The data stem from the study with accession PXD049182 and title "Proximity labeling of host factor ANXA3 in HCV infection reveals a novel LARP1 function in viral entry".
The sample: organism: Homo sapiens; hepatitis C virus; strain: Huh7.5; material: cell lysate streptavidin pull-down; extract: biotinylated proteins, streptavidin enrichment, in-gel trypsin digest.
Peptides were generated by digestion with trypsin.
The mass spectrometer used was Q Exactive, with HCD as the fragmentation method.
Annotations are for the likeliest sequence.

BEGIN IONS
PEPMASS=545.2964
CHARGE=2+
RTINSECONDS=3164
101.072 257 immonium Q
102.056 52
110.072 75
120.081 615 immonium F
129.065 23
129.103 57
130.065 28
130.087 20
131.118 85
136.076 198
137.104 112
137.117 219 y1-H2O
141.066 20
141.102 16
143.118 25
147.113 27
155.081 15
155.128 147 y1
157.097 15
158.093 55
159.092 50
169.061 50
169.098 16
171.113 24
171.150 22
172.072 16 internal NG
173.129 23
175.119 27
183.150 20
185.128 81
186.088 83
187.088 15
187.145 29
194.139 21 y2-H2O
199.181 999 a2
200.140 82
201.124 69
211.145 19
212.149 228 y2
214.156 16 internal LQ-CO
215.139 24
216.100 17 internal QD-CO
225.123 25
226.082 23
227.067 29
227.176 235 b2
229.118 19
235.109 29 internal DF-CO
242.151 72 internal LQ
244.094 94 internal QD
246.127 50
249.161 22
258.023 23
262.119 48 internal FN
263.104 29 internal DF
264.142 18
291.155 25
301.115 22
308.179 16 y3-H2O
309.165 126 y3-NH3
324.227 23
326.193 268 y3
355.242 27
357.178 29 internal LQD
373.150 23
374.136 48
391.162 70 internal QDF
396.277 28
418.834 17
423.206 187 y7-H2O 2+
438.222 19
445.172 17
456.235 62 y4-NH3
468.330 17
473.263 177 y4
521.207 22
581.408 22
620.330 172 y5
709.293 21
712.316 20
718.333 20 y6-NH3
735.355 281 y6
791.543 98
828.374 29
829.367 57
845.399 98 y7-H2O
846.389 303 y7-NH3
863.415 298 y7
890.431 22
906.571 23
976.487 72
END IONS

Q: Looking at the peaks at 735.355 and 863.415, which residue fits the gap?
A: The peaks are 128.060 apart, matching glutamine (Q) with residue mass 128.059.

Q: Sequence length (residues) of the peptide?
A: Peptide length = 9 residues.

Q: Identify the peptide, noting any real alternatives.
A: LLQDFFNGK[Label:13C(6)15N(2)]
Certainty: 0.99
Also possible: none

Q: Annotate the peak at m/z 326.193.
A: It is y3 at m/z 326.193: the last 3 residues (NGK), charge 1+.

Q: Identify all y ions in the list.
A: y1, y2, y3, y4, y5, y6 and y7.